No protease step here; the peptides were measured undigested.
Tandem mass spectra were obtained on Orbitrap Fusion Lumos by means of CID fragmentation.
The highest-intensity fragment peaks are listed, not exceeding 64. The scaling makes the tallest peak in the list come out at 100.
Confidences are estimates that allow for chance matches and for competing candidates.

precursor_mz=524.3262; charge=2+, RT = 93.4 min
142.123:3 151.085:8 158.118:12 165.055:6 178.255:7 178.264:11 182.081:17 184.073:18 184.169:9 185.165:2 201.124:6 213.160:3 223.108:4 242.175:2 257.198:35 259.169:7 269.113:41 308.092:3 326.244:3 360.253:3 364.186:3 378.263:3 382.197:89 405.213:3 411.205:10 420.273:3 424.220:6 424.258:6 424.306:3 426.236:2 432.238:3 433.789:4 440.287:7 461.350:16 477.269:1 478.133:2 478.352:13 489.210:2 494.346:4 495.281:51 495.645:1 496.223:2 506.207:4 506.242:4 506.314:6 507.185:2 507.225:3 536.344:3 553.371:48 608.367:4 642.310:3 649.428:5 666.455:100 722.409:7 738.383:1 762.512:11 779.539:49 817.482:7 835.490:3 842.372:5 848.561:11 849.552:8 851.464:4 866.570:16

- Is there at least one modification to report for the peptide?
  No modifications to list.

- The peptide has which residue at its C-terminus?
  Tyrosine (Y)

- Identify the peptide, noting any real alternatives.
  1. IVINLLLSY: confident

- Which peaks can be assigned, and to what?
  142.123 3 none
151.085 8 none
158.118 12 none
165.055 6 none
178.255 7 none
178.264 11 none
182.081 17 y1
184.073 18 none
184.169 9 none
185.165 2 a2
201.124 6 LS internal
213.160 3 b2
223.108 4 none
242.175 2 none
257.198 35 none
259.169 7 none
269.113 41 y2
308.092 3 none
326.244 3 b3
360.253 3 none
364.186 3 y3-H2O
378.263 3 none
382.197 89 y3
405.213 3 none
411.205 10 none
420.273 3 none
424.220 6 none
424.258 6 none
424.306 3 none
426.236 2 none
432.238 3 none
433.789 4 none
440.287 7 b4
461.350 16 none
477.269 1 y4-H2O
478.133 2 none
478.352 13 none
489.210 2 none
494.346 4 none
495.281 51 y4
495.645 1 none
496.223 2 none
506.207 4 none
506.242 4 none
506.314 6 none
507.185 2 none
507.225 3 none
536.344 3 b5-NH3
553.371 48 b5
608.367 4 y5
642.310 3 none
649.428 5 b6-NH3
666.455 100 b6
722.409 7 y6
738.383 1 none
762.512 11 b7-NH3
779.539 49 b7
817.482 7 y7-H2O
835.490 3 y7
842.372 5 none
848.561 11 b8-H2O
849.552 8 b8-NH3
851.464 4 none
866.570 16 b8

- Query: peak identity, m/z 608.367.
  The peak at m/z 608.367 comes from y5, that is, the last 5 residues (LLLSY), charge 1+.

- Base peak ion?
  Assignment for m/z 666.455: b6, i.e. the first 6 residues (IVINLL), charge 1+.

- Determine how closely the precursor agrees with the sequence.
  Error +0.3 ppm vs. calculated m/z 524.3261.

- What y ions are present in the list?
  y1, y2, y3, y4, y5, y6 and y7.